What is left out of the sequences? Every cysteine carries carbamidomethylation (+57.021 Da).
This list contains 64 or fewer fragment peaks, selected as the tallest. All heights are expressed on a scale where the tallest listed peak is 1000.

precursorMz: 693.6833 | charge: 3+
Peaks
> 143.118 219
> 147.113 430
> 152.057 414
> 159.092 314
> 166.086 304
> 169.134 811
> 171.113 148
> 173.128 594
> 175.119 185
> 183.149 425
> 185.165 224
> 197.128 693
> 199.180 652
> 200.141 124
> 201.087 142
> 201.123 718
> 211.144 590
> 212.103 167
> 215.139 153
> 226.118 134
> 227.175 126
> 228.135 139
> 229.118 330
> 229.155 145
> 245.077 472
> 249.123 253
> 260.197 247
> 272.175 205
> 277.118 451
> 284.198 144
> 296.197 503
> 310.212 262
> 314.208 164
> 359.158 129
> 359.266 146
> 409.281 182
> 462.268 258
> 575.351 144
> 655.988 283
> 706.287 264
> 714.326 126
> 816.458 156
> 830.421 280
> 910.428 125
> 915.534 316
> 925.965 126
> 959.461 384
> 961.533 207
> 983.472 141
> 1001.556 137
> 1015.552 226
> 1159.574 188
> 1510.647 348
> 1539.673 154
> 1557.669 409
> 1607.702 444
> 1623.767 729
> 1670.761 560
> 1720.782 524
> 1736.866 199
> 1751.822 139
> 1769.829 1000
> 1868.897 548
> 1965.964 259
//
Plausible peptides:
* LPVVIGGLLDVDCSEDVIK + a calcium ion in place of two protons (+37.947 Da) (site open) | 90%
Assignments: 147.113: y1, 183.149: a2, 211.144: b2, 228.135: int. IGG, 260.197: y2, 284.198: int. GLL, 296.197: int. PVV, 310.212: b3, 359.266: y3, 409.281: b4, 655.988: y18+++, 983.472: y18++, 1015.552: b10, 1539.673: y14-H2O, 1557.669: y14, 1670.761: y15, 1720.782: b16, 1751.822: y16-H2O, 1769.829: y16, 1868.897: y17, 1965.964: y18

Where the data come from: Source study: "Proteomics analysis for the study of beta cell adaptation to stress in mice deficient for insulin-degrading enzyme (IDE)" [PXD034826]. Organism: Mus musculus. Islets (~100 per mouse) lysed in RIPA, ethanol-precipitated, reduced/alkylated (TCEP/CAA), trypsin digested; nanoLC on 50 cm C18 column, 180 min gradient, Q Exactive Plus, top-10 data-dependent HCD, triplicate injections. Conditions of this sample: strain: NOD; material: pancreatic islets. Peptides were produced with trypsin as the protease. These are deconvoluted peaks, so an ion of higher charge, the precursor included, can appear at its 1+ m/z.